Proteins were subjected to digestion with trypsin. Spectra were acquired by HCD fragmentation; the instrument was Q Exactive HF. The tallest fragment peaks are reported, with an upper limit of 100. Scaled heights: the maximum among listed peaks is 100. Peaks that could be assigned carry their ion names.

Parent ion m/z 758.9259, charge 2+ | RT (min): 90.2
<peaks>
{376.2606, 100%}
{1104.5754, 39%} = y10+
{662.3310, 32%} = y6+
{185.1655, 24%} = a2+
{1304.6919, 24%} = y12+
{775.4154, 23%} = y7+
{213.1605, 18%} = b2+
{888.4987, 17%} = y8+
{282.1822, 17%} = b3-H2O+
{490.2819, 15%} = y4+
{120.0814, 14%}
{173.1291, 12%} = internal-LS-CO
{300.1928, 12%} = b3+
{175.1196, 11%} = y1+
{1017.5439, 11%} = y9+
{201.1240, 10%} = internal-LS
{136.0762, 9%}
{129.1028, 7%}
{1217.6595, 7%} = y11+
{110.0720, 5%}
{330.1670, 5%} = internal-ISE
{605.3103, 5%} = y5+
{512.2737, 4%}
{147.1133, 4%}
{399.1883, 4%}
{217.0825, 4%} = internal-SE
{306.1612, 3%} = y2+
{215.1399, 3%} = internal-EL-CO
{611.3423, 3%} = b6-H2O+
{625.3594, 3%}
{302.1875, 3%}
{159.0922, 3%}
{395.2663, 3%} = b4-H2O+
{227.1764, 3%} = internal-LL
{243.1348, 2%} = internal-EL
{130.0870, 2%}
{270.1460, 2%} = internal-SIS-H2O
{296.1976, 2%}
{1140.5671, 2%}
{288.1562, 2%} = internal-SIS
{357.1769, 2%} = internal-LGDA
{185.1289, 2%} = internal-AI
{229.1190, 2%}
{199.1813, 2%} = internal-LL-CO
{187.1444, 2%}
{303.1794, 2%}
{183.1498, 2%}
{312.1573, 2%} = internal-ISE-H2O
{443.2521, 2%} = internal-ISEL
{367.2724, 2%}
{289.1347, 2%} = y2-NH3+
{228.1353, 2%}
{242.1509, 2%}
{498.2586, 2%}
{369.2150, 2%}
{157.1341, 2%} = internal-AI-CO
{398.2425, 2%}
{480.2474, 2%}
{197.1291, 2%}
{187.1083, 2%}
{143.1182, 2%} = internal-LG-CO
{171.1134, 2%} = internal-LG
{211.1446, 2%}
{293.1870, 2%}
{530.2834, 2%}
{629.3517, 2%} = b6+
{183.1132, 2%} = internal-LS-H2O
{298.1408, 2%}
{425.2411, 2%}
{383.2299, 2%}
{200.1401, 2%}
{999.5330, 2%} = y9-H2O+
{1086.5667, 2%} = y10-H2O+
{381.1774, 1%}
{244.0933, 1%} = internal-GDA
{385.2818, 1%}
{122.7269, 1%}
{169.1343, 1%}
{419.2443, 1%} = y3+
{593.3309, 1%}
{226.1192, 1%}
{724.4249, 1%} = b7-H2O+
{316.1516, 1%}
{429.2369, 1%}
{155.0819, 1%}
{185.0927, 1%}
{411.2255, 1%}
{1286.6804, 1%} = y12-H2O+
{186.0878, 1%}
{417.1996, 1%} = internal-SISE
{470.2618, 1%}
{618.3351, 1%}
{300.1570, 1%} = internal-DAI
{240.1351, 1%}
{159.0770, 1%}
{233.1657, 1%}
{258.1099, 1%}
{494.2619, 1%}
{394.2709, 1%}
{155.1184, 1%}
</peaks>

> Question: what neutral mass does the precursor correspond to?
1515.837 Da. Working: subtract the proton mass 1.00728 from the m/z, then multiply by 2.

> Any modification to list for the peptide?
Nope.

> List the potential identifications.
{"VLSISELLGDAIMR": "99%"}